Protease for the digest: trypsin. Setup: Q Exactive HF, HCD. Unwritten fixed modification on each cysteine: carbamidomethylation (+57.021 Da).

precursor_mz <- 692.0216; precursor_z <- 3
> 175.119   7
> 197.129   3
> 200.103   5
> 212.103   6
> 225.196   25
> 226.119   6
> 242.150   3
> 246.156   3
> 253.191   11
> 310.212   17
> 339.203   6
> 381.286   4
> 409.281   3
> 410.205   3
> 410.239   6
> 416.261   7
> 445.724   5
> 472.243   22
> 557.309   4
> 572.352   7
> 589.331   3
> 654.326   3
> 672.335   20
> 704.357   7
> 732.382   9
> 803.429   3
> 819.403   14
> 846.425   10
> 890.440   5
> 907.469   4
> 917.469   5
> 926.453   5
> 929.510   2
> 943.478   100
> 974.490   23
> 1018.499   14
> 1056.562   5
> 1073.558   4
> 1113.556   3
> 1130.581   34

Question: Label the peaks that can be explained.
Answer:
  175.12 y1
  246.16 y2
  416.26 y4
  572.35 y6
  732.38 y7
  846.43 y8
  943.48 y9
  472.24 y9(2+)
  1056.56 y10
  226.12 b2
  339.20 b3
  410.24 b4
  557.31 b5
  672.34 b6
  819.40 b7
  890.44 b8
  1018.50 b9
  926.45 y9-NH3
  654.33 b6-H2O
  200.10 internal-AQ
  212.10 internal-PN
  242.15 internal-QL

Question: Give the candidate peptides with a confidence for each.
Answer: {"PQLAFDFAQIPNCGVGLAR": 0.99}